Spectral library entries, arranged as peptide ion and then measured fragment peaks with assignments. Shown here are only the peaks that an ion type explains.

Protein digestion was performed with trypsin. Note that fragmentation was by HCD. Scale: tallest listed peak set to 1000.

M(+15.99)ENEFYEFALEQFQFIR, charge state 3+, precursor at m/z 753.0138
<pre>
101.071[57] <immonium Q>
102.055[196] <immonium E>
104.053[35] <immonium M>
120.081[1000] <immonium F>
136.076[196] <immonium Y>
157.134[66] <AL-CO internal>
175.119[307] <y1>
185.129[70] <AL internal>
191.118[39] <FA-CO internal>
215.139[90] <LE-CO internal>
219.113[62] <FA internal>
240.098[82] <EQ-H2O internal>
243.134[99] <LE internal>
258.110[61] <EQ internal>
259.076[35] <b2-H2O>
271.176[34] <y2-NH3>
276.134[95] <QF internal>
277.085[83] <b2>
288.204[114] <y2>
293.113[73] <YE internal>
371.192[78] <LEQ internal>
391.128[55] <b3>
391.161[53] <NEF internal>
435.272[215] <y3>
442.229[50] <ALEQ internal>
520.171[129] <b4>
546.304[51] <y4-NH3>
563.330[258] <y4>
667.240[118] <b5>
710.399[407] <y5>
812.285[34] <b6-H2O>
821.430[101] <y6-NH3>
830.301[90] <b6>
838.457[410] <y6>
895.346[46] <b7-CH4SO>
942.324[86] <b7-NH3>
949.489[63] <y7-H2O>
950.477[74] <y7-NH3>
959.345[268] <b7>
967.500[456] <y7>
1080.585[273] <y8>
1106.412[38] <b8>
1151.621[117] <y9>
1177.448[36] <b9>
1298.689[48] <y10>
</pre>
Confidence: 99%